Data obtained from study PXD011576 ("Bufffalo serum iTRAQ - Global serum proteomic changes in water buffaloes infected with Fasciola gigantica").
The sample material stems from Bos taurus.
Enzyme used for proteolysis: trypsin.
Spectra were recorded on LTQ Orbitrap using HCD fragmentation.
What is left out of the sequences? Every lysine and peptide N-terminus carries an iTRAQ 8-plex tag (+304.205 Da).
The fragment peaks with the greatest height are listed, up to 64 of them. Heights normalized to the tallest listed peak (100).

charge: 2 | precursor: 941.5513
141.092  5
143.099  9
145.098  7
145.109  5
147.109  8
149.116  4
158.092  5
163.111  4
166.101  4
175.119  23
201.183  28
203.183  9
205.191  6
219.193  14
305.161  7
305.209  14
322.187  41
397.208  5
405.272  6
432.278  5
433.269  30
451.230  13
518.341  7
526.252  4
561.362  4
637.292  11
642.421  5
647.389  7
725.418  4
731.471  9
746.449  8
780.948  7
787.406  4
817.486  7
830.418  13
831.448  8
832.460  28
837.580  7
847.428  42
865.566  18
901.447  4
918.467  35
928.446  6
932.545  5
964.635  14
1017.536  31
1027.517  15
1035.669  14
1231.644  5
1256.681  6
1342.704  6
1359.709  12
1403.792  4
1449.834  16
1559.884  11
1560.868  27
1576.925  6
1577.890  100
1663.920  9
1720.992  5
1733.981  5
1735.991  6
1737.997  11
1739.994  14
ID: QKVAPLGEEFR
Confidence: firm, 99%
PTMs: only the fixed ones; Molecular formula: C71[13C]14H140N22[15N]2O23; Theoretical neutral mass: 1881.0934 Da; Bonds covered: 8 of 10; From protein: Apolipoprotein A-I (APOA1, P15497); Residues: 140-150; Organism: Bos taurus; Order not shown by the fragments: P5-L6, G7-E8
Annotation: 158.092 -> y1-NH3+, 175.119 -> y1+, 305.161 -> y2-NH3+, 305.209 -> intact tag, 322.187 -> y2+, 397.208 -> int(PLGE), 405.272 -> a1+, 433.269 -> b1+, 451.230 -> y3+, 526.252 -> int(PLGEE), 637.292 -> y5+, 725.418 -> y10++, 837.580 -> a2+, 847.428 -> y7+, 865.566 -> b2+, 901.447 -> y8-NH3+, 918.467 -> y8+, 932.545 -> precursor-H2O++, 964.635 -> b3+, 1017.536 -> y9+, 1035.669 -> b4+, 1449.834 -> y10+